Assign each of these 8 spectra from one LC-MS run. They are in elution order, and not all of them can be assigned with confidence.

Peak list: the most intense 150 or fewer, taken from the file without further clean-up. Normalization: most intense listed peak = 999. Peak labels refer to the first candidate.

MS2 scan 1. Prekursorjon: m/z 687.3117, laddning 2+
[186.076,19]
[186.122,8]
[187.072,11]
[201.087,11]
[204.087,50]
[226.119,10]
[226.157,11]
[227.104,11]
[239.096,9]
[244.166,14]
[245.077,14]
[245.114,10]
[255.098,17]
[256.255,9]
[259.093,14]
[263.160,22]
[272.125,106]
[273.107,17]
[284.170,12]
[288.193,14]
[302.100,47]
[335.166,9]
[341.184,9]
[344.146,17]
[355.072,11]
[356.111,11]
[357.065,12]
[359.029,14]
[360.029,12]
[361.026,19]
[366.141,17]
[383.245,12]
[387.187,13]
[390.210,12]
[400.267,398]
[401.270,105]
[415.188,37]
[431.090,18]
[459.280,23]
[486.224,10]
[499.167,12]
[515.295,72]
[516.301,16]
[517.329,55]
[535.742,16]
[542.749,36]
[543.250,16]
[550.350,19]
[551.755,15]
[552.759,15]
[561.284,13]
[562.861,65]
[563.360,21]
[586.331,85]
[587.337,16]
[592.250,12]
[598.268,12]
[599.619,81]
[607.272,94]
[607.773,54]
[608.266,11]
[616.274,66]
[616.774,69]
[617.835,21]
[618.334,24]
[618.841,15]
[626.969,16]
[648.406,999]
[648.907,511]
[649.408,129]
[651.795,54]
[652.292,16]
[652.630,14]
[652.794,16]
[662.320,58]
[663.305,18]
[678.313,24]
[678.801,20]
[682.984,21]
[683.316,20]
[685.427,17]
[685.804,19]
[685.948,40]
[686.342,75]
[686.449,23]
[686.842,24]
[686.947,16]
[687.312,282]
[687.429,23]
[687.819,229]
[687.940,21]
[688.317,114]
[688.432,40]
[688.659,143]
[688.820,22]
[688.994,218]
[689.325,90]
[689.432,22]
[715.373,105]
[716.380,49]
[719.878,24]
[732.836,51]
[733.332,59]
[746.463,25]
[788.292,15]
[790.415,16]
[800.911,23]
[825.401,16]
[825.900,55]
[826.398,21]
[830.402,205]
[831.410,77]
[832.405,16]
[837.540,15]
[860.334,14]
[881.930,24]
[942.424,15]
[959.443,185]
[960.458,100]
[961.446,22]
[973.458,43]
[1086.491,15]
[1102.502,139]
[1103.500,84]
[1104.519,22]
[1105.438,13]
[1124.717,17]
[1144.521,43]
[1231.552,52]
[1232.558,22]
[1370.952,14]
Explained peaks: 400.267 = y3; 687.312 = precursor^2; 687.819 = precursor^2 iso1; 830.402 = y7; 959.443 = y8; 1102.502 = y9; 688.317 = precursor^2 iso2; 272.125 = b3; 715.373 = y6; 401.270 = y3 iso1; 607.272 = y10-18^2; 586.331 = y5; 1103.500 = y9 iso1; 831.410 = y7 iso1; 515.295 = y4; 616.774 = y10^2 iso1; 616.274 = y10^2; 651.795 = y11^2; 607.773 = y10-18^2 iso1; 1231.552 = y10; 716.380 = y6 iso1; 415.188 = b4; 542.749 = y9-18^2; 678.313 = precursor-18^2; 1232.558 = y10 iso1; 688.820 = precursor^2 iso3; 678.801 = precursor-17^2; 344.146 = internal-AEE[Methyl]; 652.292 = y11^2 iso1; 543.250 = y9-18^2 iso1; 587.337 = y5 iso1; 516.301 = y4 iso1; 652.794 = y11^2 iso2; 551.755 = y9^2; 788.292 = b7; 942.424 = y8-17; 387.187 = a4; 383.245 = y3-17; 341.184 = internal-DPK
Proposed peptides:
1. AAEE[Methyl]EDEADPKR 90%
Mods: methylation on E4 | Chemical formula: C55H88N16O25 | Mass error: -1.3 ppm | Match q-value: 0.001 | Measured neutral mass: 1372.609 Da

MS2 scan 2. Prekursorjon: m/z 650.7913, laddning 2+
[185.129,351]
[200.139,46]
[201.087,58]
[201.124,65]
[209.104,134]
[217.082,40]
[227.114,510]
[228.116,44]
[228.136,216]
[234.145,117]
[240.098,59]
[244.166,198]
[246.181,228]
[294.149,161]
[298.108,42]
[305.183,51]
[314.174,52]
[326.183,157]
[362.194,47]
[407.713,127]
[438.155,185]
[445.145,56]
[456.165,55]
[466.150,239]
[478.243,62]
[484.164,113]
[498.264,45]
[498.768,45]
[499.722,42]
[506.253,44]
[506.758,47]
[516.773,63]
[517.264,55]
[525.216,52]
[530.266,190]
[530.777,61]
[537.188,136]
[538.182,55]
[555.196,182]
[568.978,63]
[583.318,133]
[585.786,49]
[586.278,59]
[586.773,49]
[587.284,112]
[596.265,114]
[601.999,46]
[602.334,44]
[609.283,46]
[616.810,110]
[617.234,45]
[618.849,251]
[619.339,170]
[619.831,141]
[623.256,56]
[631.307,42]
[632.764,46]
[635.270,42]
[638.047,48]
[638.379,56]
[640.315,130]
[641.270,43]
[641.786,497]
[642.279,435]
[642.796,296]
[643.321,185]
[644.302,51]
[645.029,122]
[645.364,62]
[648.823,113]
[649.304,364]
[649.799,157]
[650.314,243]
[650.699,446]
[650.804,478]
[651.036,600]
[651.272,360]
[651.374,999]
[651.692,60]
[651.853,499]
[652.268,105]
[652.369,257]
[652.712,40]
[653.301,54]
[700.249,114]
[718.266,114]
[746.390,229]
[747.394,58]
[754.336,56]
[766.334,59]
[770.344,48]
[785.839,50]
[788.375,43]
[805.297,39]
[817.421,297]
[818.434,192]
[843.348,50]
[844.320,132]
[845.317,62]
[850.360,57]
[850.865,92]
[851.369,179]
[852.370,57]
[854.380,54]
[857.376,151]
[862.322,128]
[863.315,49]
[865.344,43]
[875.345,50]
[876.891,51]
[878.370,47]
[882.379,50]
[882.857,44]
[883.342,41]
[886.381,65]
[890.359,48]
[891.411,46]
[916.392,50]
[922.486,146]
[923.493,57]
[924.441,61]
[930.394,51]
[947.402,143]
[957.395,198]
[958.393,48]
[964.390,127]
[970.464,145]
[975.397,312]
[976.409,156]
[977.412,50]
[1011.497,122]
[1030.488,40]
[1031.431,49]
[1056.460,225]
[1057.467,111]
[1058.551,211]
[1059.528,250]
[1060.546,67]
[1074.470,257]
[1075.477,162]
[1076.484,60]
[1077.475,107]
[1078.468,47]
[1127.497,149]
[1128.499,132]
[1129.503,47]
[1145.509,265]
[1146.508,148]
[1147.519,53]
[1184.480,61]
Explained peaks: 227.114 = y2; 641.786 = precursor-18^2; 642.279 = precursor-17^2; 975.397 = b9; 817.421 = y8; 1145.509 = b11; 1074.470 = b10; 466.150 = b4-18; 746.390 = y7; 1056.460 = b10-18; 957.395 = b9-18; 555.196 = b5; 1075.477 = b10 iso1; 326.183 = y3; 1127.497 = b11-18; 1146.508 = b11 iso1; 947.402 = a9; 537.188 = b5-18; 209.104 = y2-18; 583.318 = y6; 1128.499 = b11-18 iso1; 844.320 = b8-18; 862.322 = b8; 1011.497 = y10; 700.249 = b6-18; 718.266 = b6; 484.164 = b4; 1057.467 = b10-18 iso1; 845.317 = b8-18 iso1; 1076.484 = b10 iso2; 586.278 = y11^2; 747.394 = y7 iso1; 456.165 = a4; 1147.519 = b11 iso2; 958.393 = b9-18 iso1; 1129.503 = b11-18 iso2; 506.758 = y10^2 iso1; 506.253 = y10^2; 228.116 = y2 iso1; 805.297 = b7
Proposed peptides:
1. EC[Carbamidomethyl]GHAYSGIVAH 99%
Mods: carbamidomethylation on C2 | Chemical formula: C55H81N17O18S | Mass error: +1.1 ppm | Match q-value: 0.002 | Measured neutral mass: 1299.568 Da | Cleavage: one end was not made by the enzyme

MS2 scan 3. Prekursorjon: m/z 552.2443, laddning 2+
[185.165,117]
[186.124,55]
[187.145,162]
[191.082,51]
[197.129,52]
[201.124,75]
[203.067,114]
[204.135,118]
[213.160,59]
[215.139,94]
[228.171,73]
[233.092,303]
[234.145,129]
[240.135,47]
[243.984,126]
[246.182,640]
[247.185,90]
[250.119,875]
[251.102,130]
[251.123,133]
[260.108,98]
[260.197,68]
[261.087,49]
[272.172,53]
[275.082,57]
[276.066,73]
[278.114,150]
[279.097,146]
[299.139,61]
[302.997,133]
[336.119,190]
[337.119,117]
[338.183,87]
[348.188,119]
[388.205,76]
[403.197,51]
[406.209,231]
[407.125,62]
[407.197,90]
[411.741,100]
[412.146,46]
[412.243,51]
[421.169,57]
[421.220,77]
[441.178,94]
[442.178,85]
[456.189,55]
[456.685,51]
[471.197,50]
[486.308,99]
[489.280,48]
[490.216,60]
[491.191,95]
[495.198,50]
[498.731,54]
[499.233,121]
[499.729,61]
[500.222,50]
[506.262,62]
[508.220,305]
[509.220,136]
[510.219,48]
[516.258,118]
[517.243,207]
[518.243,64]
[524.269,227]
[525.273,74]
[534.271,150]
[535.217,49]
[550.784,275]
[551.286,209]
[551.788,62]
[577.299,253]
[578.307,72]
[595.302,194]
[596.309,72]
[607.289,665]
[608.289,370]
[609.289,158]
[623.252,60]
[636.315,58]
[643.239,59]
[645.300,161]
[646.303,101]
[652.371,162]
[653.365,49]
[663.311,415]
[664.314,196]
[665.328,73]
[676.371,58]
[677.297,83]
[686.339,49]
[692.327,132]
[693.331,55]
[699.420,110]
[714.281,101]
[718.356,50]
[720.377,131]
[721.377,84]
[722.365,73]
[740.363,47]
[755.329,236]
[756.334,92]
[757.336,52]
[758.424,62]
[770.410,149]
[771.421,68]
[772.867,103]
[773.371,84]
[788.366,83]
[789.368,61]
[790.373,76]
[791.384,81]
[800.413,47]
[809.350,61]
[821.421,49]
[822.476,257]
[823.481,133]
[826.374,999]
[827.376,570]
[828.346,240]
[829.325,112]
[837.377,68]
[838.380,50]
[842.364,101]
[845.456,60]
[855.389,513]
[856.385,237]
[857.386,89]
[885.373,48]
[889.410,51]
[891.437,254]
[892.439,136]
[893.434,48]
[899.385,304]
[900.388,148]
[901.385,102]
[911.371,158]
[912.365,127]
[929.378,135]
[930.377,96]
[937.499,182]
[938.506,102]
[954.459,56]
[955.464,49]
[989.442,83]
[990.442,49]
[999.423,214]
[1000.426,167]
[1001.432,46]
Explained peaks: 826.374 = y6; 250.119 = a2; 827.376 = y6 iso1; 663.311 = y5; 406.209 = y3; 517.243 = y4-17; 664.314 = y5 iso1; 645.300 = y5-18; 534.271 = y4; 278.114 = b2; 251.123 = a2 iso1; 516.258 = y4-18; 204.135 = y2; 646.303 = y5-18 iso1; 441.178 = b3; 989.442 = y7; 518.243 = y4-17 iso1; 809.350 = y6-17; 623.252 = internal-YEQW[Oxidation]; 186.124 = y2-18; 990.442 = y7 iso1; 261.087 = b2-17
Proposed peptides:
1. NYYEQW[Oxidation]GK 75%
Measured neutral mass: 1102.474 Da

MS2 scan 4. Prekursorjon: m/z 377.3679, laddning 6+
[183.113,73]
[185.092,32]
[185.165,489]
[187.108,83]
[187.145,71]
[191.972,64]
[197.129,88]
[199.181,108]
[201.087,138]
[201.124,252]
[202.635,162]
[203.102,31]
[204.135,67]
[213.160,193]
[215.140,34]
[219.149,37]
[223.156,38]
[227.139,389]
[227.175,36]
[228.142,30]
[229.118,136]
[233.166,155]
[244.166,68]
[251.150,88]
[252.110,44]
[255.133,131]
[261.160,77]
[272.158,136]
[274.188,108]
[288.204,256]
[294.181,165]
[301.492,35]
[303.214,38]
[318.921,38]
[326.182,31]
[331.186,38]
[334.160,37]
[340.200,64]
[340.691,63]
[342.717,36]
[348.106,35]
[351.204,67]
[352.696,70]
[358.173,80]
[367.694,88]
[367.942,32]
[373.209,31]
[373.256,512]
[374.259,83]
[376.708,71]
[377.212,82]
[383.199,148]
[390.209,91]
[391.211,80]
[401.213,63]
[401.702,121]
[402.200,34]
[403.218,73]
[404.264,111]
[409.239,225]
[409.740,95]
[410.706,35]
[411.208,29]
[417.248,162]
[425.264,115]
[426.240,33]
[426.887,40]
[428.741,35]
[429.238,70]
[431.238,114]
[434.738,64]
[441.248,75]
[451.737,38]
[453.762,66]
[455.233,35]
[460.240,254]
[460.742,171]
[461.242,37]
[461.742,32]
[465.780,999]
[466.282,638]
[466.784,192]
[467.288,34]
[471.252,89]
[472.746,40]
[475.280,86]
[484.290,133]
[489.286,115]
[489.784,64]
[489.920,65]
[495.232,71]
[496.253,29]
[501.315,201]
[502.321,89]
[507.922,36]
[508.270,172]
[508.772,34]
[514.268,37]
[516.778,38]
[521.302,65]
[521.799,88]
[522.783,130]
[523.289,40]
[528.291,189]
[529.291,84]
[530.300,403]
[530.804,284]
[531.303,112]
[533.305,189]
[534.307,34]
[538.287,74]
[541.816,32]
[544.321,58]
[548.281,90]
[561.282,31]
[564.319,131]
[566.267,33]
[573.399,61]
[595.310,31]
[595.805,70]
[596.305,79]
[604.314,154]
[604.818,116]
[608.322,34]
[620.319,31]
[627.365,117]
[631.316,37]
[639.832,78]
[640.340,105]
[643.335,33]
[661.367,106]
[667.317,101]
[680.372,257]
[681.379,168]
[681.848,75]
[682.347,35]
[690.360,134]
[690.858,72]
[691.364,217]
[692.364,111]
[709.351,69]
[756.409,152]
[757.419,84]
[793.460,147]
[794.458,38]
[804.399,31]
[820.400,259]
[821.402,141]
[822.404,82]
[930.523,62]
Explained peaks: 680.372 = y5; 533.305 = y4; 681.379 = y5 iso1; 202.635 = y3^2; 604.314 = y9^2; 793.460 = y6; 690.360 = y11^2; 522.783 = y8^2; 604.818 = y9^2 iso1; 431.238 = b8-18^2; 404.264 = y3; 640.340 = y10^2 iso1; 667.317 = b6; 596.305 = y9-17^2 iso1; 639.832 = y10^2; 681.848 = y11-17^2; 403.218 = y9^3; 690.858 = y11^2 iso1; 595.805 = y9-17^2; 340.691 = y5^2; 930.523 = y7; 523.289 = y8^2 iso1; 426.887 = y10^3; 303.214 = y2; 794.458 = y6 iso1; 631.316 = y10-17^2; 334.160 = b6^2; 514.268 = y8-17^2; 682.347 = y11-17^2 iso1; 534.307 = y4 iso1; 595.310 = y9-18^2
Proposed peptides:
1. TANKDHLVTAYNHLFETKR with an M+1 precursor 99%
Mods: none | Chemical formula: C100H156N30O30 | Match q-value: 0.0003 | Measured neutral mass: 2258.164 Da (M+1 peak)

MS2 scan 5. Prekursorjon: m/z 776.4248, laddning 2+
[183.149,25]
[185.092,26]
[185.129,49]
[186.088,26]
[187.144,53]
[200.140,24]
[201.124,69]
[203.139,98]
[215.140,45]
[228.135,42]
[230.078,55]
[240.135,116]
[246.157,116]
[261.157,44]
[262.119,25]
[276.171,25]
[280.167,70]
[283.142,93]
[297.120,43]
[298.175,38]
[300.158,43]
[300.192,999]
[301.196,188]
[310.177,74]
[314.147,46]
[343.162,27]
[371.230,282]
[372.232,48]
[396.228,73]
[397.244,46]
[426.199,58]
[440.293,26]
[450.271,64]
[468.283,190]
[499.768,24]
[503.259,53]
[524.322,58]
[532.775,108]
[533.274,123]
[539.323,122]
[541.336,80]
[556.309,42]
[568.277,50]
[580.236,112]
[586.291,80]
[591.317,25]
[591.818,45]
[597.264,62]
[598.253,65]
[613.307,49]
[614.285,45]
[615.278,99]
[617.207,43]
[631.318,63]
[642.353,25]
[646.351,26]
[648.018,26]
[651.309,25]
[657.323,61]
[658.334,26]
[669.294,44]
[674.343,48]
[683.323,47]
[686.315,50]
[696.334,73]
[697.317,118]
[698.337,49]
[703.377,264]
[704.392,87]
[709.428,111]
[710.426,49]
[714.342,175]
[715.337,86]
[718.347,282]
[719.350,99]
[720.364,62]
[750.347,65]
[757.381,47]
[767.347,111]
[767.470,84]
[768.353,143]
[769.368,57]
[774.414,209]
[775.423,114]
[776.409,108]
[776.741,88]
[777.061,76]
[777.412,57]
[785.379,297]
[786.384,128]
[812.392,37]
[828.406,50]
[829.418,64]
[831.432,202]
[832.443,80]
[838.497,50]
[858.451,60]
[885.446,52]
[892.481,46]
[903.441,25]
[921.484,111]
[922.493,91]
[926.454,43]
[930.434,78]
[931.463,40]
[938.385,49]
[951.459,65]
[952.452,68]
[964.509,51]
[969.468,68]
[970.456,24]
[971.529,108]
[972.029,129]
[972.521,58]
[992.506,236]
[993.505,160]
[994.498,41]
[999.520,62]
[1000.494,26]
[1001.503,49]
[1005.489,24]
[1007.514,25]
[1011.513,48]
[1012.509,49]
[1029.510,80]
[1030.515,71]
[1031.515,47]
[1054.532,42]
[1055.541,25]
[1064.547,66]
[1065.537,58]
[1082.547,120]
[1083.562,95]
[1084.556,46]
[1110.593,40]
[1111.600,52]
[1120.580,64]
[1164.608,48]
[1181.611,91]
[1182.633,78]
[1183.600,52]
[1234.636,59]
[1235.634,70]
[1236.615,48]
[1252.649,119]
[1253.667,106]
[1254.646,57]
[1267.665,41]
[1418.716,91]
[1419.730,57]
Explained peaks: 300.192 = y3; 785.379 = b8; 371.230 = y4; 468.283 = internal-PSLVA; 301.196 = y3 iso1; 714.342 = b7; 768.353 = b8-17; 786.384 = b8 iso1; 1082.547 = b11; 1252.649 = b13; 697.317 = b7-17; 240.135 = internal-APA; 615.278 = b6; 203.139 = y2; 1181.611 = b12; 767.470 = y8; 696.334 = b7-18; 1235.634 = b13-17; 280.167 = internal-PSL-18; 969.468 = b10; 952.452 = b10-17; 1064.547 = b11-18; 951.459 = b10-18; 598.253 = b6-17; 597.264 = b6-18; 1234.636 = b13-18; 1065.537 = b11-17; 838.497 = y9; 185.129 = y2-18; 372.232 = y4 iso1; 757.381 = a8; 397.244 = internal-PSLV; 314.147 = b3; 297.120 = b3-17; 298.175 = internal-PSL; 186.088 = b2
Proposed peptides:
1. QGQETAVAPSLVAPAL 99%
Mods: none | Chemical formula: C68H114N18O23 | Mass error: +3.0 ppm | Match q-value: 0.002 | Measured neutral mass: 1550.835 Da | Cleavage: one end was not made by the enzyme

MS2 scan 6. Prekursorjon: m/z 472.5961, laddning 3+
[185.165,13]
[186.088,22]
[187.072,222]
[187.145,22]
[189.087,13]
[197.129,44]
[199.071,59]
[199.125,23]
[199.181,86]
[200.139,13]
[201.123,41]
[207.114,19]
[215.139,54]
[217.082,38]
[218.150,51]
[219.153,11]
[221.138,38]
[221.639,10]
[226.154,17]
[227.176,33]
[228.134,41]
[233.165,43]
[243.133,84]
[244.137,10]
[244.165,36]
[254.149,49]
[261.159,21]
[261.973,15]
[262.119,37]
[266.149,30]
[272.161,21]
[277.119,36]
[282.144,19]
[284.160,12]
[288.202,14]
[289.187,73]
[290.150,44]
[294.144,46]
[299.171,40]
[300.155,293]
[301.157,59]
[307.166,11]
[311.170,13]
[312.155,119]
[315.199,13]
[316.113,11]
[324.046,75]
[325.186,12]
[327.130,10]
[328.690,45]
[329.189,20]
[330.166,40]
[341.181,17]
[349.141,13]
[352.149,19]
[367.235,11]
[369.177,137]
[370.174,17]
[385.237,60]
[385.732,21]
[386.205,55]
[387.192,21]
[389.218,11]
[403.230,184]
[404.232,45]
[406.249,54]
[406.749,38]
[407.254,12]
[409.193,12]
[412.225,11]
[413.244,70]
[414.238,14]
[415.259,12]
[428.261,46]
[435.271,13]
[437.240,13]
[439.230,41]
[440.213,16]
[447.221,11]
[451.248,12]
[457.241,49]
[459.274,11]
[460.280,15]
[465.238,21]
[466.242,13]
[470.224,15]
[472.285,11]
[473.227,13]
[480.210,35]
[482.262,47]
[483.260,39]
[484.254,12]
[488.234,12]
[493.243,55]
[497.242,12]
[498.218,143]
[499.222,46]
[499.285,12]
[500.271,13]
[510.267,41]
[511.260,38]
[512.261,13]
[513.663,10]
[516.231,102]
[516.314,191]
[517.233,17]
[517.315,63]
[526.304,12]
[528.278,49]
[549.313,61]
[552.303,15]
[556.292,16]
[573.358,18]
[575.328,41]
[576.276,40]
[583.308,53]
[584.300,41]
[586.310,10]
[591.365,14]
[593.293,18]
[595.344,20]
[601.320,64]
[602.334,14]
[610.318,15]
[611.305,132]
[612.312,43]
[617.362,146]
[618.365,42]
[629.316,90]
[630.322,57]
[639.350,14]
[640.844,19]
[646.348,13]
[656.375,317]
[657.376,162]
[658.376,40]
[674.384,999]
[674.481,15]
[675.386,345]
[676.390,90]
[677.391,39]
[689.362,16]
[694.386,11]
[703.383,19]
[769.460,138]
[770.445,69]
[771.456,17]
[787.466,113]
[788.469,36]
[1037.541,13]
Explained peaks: 674.384 = y7; 675.386 = y7 iso1; 656.375 = y7-18; 300.155 = internal-LGE; 187.072 = internal-GE; 516.314 = y5; 403.230 = y4; 657.376 = y7-18 iso1; 617.362 = y6; 498.218 = b5-18; 769.460 = y8-18; 369.177 = b4-18; 611.305 = b6-18; 312.155 = b3-18; 787.466 = y8; 516.231 = b5; 629.316 = b6; 676.390 = y7 iso2; 199.181 = internal-LI-28; 243.133 = internal-EL; 289.187 = y3; 770.445 = y8-17; 601.320 = a6; 517.315 = y5 iso1; 301.157 = internal-LGE iso1; 199.071 = b2-18; 630.322 = b6 iso1; 386.205 = y4-17; 215.139 = internal-TL; 218.150 = y2; 499.222 = b5-18 iso1; 328.690 = y7-18^2; 404.232 = y4 iso1; 197.129 = internal-TL-18; 612.312 = b6-18 iso1; 618.365 = y6 iso1; 228.134 = internal-LN; 201.123 = y2-17; 330.166 = b3; 658.376 = y7-18 iso2; 299.171 = internal-LNA; 677.391 = y7 iso3; 217.082 = b2; 788.469 = y8 iso1; 227.176 = internal-LI; 187.145 = internal-TL-28; 186.088 = internal-NA; 387.192 = b4; 272.161 = y3-17; 329.189 = y7-18^2 iso1; 282.144 = internal-LGE-18; 517.233 = b5 iso1; 189.087 = a2; 200.139 = y2-18; 488.234 = a5; 499.285 = y5-17; 219.153 = y2 iso1; 244.137 = internal-EL iso1
Proposed peptides:
1. Q[Deamidated]SLGELIGTLNAAK 99%
Mods: deamidation on Q1 | Chemical formula: C61H106N16O22 | Mass error: -0.2 ppm | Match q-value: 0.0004 | Measured neutral mass: 1414.766 Da

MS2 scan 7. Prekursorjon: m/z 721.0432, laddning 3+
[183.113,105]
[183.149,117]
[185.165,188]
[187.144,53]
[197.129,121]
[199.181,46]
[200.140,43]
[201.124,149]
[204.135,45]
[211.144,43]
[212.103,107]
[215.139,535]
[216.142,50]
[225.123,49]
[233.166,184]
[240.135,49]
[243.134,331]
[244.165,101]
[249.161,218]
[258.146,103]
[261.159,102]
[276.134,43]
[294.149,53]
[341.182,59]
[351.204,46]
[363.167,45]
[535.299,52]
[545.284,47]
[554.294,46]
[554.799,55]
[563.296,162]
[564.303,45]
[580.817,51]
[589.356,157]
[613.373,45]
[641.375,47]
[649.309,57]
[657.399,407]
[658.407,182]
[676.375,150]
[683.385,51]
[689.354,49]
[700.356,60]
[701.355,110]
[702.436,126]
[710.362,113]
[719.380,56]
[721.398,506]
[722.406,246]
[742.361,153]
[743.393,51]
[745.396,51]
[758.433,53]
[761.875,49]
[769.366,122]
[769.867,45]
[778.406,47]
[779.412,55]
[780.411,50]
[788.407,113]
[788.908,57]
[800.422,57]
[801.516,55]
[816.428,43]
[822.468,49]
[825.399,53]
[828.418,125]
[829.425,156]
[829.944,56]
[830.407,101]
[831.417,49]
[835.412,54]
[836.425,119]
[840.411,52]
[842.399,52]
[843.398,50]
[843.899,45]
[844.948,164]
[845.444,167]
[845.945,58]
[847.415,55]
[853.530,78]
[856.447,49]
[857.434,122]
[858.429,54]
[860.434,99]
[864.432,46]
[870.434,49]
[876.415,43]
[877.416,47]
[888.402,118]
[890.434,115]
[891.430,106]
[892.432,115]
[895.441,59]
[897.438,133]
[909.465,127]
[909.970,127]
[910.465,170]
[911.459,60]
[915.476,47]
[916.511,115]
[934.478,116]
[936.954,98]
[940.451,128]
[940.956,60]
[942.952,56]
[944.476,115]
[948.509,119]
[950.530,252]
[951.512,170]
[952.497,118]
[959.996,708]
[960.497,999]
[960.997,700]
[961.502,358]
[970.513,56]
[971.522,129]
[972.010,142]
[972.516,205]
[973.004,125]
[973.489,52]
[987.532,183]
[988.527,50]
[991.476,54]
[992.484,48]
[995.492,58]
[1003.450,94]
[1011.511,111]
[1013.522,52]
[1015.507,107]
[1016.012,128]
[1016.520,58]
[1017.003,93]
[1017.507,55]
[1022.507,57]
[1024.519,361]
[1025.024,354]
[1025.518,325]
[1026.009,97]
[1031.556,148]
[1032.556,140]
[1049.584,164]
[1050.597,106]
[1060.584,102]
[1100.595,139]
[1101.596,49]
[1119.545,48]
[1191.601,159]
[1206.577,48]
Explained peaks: 960.497 = y16^2 iso1; 959.996 = y16^2; 960.997 = y16^2 iso2; 215.139 = a2; 1024.519 = y17^2; 961.502 = y16^2 iso3; 1025.024 = y17^2 iso1; 243.134 = b2; 1025.518 = y17^2 iso2; 910.465 = y15^2 iso2; 845.444 = y14^2 iso1; 844.948 = y14^2; 1191.601 = y10; 589.356 = y5; 1031.556 = y9; 1032.556 = y9 iso1; 1016.012 = y17-18^2 iso1; 909.970 = y15^2 iso1; 909.465 = y15^2; 702.436 = y6; 857.434 = b7; 836.425 = y14-17^2; 952.497 = b8-18; 934.478 = b16-18^2; 710.362 = y12^2; 788.407 = y13^2; 701.355 = y12-18^2; 1015.507 = y17-18^2; 258.146 = y2-18; 830.407 = b14^2; 1016.520 = y17-18^2 iso2; 845.945 = y14^2 iso2; 788.908 = y13^2 iso1; 970.513 = b8; 801.516 = y7; 779.412 = y13-18^2; 840.411 = b7-17; 216.142 = a2 iso1; 225.123 = b2-18
Proposed peptides:
1. IETELRDIC[Carbamidomethyl]N[Deamidated]DVLSLLEK 98%
Mods: carbamidomethylation on C9 and deamidation on N10 | Chemical formula: C92H157N23O34S | Mass error: +4.3 ppm | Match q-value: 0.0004 | Measured neutral mass: 2160.108 Da

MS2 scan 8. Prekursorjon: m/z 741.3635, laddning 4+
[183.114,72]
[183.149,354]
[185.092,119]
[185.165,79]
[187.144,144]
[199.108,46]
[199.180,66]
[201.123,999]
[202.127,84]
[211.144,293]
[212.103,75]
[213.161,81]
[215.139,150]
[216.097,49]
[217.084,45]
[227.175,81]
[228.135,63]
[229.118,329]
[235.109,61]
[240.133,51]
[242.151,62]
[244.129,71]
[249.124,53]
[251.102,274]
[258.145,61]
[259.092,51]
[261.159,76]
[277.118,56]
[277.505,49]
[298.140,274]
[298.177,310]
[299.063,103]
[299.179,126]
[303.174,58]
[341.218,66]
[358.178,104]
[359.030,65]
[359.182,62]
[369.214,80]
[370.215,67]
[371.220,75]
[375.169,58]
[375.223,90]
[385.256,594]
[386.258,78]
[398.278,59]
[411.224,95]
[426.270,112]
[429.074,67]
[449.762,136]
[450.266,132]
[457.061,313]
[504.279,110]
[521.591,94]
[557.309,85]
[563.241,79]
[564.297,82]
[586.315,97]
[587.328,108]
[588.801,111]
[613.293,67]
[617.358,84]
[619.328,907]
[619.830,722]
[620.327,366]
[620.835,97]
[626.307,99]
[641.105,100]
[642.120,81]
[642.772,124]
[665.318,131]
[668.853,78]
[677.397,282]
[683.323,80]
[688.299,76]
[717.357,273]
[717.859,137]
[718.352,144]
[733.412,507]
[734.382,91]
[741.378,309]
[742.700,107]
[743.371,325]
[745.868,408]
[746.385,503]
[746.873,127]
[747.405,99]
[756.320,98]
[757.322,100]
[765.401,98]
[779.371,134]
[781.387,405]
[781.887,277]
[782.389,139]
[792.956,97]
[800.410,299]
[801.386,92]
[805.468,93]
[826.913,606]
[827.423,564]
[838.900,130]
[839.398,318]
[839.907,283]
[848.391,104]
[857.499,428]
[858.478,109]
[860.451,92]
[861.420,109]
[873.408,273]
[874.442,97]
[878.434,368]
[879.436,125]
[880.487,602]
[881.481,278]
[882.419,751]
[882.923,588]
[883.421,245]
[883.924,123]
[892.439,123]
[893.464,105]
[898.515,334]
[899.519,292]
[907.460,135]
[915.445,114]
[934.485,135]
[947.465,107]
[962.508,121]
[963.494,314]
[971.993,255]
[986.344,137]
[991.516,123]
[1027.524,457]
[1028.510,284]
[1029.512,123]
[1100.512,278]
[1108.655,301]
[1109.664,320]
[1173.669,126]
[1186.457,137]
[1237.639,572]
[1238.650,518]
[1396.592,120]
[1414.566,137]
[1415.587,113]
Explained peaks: 201.123 = a2; 619.328 = y11^2; 882.419 = y23^3; 619.830 = y11^2 iso1; 880.487 = y8; 1237.639 = y11; 1238.650 = y11 iso1; 733.412 = y7; 1027.524 = y9; 620.327 = y11^2 iso2; 229.118 = b2; 298.140 = b3-18; 1414.566 = b12; 587.328 = y11-64^2; 358.178 = internal-PLM[Oxidation]; 756.320 = b13^2; 411.224 = b4-18; 375.223 = y3; 202.127 = a2 iso1; 668.853 = y12^2; 258.145 = y2-18
Proposed peptides:
1. DISILQC[Carbamidomethyl]HGDC[Carbamidomethyl]DPLVPLM[Oxidation]FGSLTVEK with an M+2 precursor 90%
Mods: carbamidomethylation on C7, carbamidomethylation on C11 and oxidation on M18 | Chemical formula: C128H206N32O42S3 | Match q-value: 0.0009 | Measured neutral mass: 2961.425 Da (M+2 peak)

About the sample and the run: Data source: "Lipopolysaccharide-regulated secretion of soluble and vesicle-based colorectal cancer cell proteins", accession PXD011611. The sample was sourced from Homo sapiens. Conditions of this sample: health: colorectal cancer. Proteins were proteolysed with trypsin. The peptide ions were fragmented by HCD; the mass spectrometer was Q Exactive.